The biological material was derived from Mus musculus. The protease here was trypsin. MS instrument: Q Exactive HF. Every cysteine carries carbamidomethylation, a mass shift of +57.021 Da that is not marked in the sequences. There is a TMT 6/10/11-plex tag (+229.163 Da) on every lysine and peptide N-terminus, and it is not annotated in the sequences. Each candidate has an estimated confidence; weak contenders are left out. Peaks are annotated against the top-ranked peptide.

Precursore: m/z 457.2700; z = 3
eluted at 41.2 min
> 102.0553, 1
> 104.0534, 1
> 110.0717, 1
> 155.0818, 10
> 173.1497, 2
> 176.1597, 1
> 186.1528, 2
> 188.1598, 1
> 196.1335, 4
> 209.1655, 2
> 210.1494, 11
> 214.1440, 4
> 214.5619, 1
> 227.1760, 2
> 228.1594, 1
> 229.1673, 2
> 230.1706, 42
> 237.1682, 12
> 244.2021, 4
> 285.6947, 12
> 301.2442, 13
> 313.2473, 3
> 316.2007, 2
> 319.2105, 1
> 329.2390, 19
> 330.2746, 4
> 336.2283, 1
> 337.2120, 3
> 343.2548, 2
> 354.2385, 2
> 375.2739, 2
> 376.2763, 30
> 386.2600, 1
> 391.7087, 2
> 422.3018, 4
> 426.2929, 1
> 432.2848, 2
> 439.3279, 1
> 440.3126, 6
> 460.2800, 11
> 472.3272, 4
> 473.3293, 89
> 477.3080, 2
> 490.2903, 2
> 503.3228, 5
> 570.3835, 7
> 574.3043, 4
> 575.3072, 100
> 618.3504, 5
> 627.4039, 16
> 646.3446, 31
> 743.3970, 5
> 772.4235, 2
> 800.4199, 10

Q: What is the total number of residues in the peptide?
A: It contains 9 residues.

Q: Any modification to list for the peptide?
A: Negative.

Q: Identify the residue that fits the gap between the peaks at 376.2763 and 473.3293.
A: The spacing comes out at 97.0530. That corresponds to proline (P), residue mass 97.0528.

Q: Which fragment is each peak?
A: {"y1": 376.28, "y2": 473.33, "y2++": 237.17, "y3": 570.38, "y3++": 285.69, "y4": 627.40, "b1": 329.24, "b2": 460.28, "b3": 575.31, "b4": 646.34, "b5": 743.40, "b6": 800.42, "a1": 301.24, "a2": 432.28, "a4": 618.35, "a6": 772.42, "PG internal": 155.08, "immonium M": 104.05, "intact tag": 230.17}

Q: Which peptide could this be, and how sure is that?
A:
* VMDAPGPPK - confident

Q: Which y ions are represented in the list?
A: y1, y2, y3 and y4.

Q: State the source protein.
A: Titin (Ttn, A2ASS6), residues 17697 to 17705.